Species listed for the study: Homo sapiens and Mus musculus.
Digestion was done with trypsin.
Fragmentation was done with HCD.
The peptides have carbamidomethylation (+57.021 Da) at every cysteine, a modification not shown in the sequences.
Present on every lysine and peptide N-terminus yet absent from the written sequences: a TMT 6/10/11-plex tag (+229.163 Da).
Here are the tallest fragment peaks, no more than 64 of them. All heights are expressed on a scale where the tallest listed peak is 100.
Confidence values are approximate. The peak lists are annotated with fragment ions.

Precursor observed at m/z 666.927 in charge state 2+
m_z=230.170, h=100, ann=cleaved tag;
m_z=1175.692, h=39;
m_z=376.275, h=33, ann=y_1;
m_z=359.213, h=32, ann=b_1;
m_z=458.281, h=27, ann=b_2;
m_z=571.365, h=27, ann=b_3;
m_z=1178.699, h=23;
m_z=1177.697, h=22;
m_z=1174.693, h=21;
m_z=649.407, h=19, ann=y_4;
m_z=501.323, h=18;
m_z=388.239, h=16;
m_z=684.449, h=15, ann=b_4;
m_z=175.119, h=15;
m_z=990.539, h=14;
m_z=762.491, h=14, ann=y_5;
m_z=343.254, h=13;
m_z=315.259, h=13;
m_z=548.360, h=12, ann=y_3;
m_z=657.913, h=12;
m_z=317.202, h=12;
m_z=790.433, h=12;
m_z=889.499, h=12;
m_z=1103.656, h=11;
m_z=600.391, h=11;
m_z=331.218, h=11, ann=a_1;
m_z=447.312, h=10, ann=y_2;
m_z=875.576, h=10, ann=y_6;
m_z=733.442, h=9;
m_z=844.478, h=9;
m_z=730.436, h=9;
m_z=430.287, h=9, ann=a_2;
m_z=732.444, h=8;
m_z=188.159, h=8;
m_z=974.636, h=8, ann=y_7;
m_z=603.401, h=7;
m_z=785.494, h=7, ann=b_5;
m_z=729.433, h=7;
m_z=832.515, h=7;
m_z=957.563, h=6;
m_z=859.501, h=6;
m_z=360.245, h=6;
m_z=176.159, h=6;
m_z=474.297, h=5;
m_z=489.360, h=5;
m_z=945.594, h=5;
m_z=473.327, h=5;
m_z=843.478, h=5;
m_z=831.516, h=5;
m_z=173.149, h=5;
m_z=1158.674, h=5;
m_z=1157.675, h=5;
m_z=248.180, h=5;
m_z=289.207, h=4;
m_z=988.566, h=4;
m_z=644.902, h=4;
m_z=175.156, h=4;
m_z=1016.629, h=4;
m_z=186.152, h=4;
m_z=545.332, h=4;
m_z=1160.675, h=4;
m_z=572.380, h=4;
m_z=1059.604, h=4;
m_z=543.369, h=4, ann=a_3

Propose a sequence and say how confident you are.
EVLLTTAK
Estimated confidence: almost certain
Other possibilities: none

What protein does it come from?
Diacylglycerol kinase zeta (Dgkz, Q80UP3, Mus musculus), residues 587 to 594.

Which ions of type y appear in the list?
y1, y2, y3, y4, y5, y6 and y7.

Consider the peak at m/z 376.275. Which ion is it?
The ion at m/z 376.275 is y_1, corresponding to the last residue (K), charge 1+.

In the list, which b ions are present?
b1, b2, b3, b4 and b5.